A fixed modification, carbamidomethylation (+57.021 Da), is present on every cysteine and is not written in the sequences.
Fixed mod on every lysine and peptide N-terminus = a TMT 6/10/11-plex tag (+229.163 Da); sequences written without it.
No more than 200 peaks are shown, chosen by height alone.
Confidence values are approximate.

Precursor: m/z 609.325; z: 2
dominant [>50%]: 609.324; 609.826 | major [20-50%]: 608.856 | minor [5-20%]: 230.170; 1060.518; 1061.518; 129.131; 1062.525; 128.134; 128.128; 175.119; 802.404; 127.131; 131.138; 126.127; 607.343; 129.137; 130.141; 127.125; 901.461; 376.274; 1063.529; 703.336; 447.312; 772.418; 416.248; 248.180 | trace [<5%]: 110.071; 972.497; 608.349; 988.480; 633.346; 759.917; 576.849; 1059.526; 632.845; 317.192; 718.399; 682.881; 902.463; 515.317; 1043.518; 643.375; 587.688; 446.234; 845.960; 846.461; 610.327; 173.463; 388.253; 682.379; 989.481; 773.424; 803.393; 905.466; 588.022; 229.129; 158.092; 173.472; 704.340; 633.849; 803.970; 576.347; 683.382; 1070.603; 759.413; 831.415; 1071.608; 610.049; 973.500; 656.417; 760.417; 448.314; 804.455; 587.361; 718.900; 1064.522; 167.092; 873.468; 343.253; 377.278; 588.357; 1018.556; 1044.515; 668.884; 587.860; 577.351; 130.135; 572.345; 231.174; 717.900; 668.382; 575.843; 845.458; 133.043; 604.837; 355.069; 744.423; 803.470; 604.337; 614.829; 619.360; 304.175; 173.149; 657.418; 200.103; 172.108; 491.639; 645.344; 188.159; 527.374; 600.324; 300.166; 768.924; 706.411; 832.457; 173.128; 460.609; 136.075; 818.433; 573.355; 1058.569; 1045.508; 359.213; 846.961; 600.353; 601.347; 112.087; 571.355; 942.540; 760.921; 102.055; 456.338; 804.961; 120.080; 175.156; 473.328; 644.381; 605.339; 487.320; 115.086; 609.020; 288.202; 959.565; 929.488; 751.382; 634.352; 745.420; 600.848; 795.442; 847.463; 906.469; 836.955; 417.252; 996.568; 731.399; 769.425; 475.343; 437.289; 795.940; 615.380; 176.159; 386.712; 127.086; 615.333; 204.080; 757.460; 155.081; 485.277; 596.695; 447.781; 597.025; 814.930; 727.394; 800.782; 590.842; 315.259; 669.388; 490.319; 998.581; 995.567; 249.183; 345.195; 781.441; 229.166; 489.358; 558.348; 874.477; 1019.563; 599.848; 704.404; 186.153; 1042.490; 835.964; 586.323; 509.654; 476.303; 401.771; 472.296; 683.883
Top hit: WVGAEEAAR (very high)
Mods: only the fixed ones | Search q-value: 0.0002 | Species: Chaetomium thermophilum | Neutral mass: 1216.635 Da
Annotation:
imm E	102.055
imm R-NH3	112.087
reporter ion	126.127
reporter ion	127.125
reporter ion	127.131
reporter ion	128.128
reporter ion	128.134
reporter ion	129.131
reporter ion	129.137
reporter ion	130.135
reporter ion	130.141
reporter ion	131.138
y1-NH3	158.092
y1	175.119
y2-NH3	229.129
tag ion	230.170
tag ion isotope	231.174
y3-NH3	300.166
y3	317.192
a1	388.253
b1	416.248
b1 isotope	417.252
y4	446.234
a2	487.320
b2	515.317
precursor-H2O(2+)	600.324
precursor(2+)	609.324
precursor(2+) isotope	609.826
precursor(2+) 2nd isotope	610.327
a4	615.380
b4	643.375
b4 isotope	644.381
y7	703.336
y7 isotope	704.340
a5	744.423
a5 isotope	745.420
b5	772.418
b5 isotope	773.424
y8	802.404
a6	873.468
a6 isotope	874.477
b6	901.461
b6 isotope	902.463
b7	972.497
b7 isotope	973.500

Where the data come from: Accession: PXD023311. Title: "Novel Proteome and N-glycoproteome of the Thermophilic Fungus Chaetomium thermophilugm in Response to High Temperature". Species of origin: Thermochaetoides thermophila. Recorded for this sample: strain: CGMCC 3.17990; material: mycelium; medium: CCM medium; time: 3 days growth; temperature: 30, 50 and 55 °C mixed in one TMT set; fraction: 10. Protease used: trypsin. Fragmentation: HCD; instrument: Q Exactive Plus.